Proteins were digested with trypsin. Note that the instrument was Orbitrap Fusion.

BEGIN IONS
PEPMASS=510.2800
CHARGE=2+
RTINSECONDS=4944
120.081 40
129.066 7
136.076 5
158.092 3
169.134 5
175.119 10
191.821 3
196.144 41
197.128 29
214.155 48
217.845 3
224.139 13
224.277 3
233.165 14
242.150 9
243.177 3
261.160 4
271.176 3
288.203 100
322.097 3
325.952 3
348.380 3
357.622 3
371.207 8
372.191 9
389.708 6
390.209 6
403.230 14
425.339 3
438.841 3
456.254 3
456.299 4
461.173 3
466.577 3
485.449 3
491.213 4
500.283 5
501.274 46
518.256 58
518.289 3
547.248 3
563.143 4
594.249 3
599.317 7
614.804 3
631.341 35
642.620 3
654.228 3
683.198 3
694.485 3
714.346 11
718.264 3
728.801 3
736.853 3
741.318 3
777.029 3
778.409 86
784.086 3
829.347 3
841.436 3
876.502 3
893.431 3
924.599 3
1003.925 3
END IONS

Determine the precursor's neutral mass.
The expression (m/z − 1.00728) × 2 evaluates to 1018.545 Da.

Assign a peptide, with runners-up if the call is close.
QIFIDDLR
Confidence: 99%

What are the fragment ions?
175.12 -> y1; 288.20 -> y2; 403.23 -> y3; 518.26 -> y4; 631.34 -> y5; 778.41 -> y6; 389.71 -> y6^2+; 242.15 -> b2; 158.09 -> y1-17; 271.18 -> y2-17; 224.14 -> b2-18; 371.21 -> b3-18; 372.19 -> b3-17; 599.32 -> b5-18; 714.35 -> b6-18; 214.16 -> a2; 501.27 -> precursor-18^2+; 233.17 -> internal-IF-28; 261.16 -> internal-IF; 491.21 -> internal-FIDD; 120.08 -> imm F; 390.21 -> y6^2+ M+1

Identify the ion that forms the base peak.
For m/z 288.203, the assignment is y2: the last 2 residues (LR), charge 1+.

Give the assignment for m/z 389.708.
The signal at m/z 389.708 corresponds to y6^2+, namely the last 6 residues (FIDDLR), charge 2+.